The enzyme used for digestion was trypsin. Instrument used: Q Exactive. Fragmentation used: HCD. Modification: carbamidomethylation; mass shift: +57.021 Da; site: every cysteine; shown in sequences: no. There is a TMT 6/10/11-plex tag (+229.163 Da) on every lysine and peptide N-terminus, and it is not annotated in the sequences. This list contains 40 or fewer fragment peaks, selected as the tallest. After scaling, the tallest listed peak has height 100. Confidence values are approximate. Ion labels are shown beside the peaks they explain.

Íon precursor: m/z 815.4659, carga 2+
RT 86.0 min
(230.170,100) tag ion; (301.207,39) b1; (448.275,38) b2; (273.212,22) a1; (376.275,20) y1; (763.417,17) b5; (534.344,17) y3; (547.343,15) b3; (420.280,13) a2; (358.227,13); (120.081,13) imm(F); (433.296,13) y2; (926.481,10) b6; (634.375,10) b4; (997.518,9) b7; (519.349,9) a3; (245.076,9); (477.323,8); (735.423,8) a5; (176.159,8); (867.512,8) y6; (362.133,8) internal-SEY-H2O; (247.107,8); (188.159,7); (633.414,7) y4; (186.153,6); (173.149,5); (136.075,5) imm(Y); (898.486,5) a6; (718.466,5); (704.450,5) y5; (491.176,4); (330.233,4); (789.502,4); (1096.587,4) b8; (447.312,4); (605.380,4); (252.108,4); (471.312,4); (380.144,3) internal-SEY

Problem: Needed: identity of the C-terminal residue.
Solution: Lysine (K)

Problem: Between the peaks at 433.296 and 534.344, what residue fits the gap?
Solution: Spacing 101.048 -> threonine (T), residue mass 101.048.

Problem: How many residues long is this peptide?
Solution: 11 residues.

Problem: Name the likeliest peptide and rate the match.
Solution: AFVSEYAVTGK
Probability: 99%

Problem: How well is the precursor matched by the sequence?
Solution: The calculated m/z is 815.4663, so the error is -0.4 ppm.